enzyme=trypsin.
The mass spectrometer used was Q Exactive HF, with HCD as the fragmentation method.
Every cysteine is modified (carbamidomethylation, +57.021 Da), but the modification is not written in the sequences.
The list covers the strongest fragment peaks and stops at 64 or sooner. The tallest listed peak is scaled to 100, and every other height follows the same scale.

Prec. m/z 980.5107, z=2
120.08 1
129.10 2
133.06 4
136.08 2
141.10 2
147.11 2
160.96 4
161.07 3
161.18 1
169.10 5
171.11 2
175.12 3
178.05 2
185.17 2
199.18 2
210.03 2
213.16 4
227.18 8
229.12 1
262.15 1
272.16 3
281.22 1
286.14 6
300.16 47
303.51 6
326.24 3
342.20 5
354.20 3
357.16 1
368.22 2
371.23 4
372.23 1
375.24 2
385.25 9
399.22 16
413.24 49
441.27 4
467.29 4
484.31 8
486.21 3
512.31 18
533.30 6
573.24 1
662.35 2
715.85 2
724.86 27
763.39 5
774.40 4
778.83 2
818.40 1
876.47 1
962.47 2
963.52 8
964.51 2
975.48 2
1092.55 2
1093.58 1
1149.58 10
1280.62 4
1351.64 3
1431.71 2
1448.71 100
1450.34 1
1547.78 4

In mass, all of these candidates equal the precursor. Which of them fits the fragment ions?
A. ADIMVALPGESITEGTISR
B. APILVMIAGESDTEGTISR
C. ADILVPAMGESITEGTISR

The answer is C, ADILVPAMGESITEGTISR.

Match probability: 99%
Fragment annotation: int PA-CO (141.10); int PA (169.10); y1 (175.12); int LV-CO (185.17); int IL-CO (199.18); int LV (213.16); int IL (227.18); int DI (229.12); y2 (262.15); a3 (272.16); b3 (300.16); int ILV (326.24); int DIL (342.20); int PAMG (357.16); y3 (375.24); a4 (385.25); b4 (413.24); int DILV (441.27); a5 (484.31); int PAMGE (486.21); b5 (512.31); y5 (533.30); y6 (662.35); y14-H2O^2 (715.85); y14^2 (724.86); y7 (763.39); y15^2 (774.40); y8 (876.47); y9 (963.52); y10 (1092.55); y11 (1149.58); y12 (1280.62); y13 (1351.64); y14 (1448.71); y15 (1547.78)